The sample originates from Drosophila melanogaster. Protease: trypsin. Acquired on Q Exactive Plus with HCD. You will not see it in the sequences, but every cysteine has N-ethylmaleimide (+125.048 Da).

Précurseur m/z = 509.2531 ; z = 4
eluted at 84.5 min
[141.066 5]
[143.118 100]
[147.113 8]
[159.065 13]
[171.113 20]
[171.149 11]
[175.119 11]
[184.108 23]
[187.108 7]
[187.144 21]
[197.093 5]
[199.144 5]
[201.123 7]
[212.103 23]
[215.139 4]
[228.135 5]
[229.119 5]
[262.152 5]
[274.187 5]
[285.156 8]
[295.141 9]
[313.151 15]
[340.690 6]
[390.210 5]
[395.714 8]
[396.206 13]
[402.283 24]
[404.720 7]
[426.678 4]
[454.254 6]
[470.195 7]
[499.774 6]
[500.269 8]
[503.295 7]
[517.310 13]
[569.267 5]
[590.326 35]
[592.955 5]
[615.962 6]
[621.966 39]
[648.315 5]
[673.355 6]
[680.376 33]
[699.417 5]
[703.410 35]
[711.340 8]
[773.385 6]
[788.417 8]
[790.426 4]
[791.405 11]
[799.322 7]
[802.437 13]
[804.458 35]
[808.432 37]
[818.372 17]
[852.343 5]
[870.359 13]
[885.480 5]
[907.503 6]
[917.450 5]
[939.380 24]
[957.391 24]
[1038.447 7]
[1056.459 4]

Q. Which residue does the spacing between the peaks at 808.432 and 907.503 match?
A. The residue matching the gap of 99.071 is valine (V), residue mass 99.068.

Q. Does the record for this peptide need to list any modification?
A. No, none.

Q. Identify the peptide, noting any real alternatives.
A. GISGSSHLDDASVQYDVRK (very high, 99%)

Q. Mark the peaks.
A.
y1	147.113
y3	402.283
y4	517.310
y5	680.376
y5++	340.690
y6	808.432
y6++	404.720
y7	907.503
y7++	454.254
y11++	648.315
y13++	773.385
y16+++	592.955
y17+++	621.966
b2	171.113
y6-H2O	790.426
y6-NH3	791.405
y6-H2O++	395.714
y6-NH3++	396.206
a2	143.118
internal SV	187.108
internal IS	201.123
internal VQ	228.135
internal LD	229.119

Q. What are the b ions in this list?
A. b2.

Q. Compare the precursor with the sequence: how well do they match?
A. m/z calculated: 509.2526. Resulting error: +0.9 ppm.

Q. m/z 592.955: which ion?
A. The peak at m/z 592.955 is assigned to y16+++, which represents the last 16 residues (GSSHLDDASVQYDVRK), charge 3+.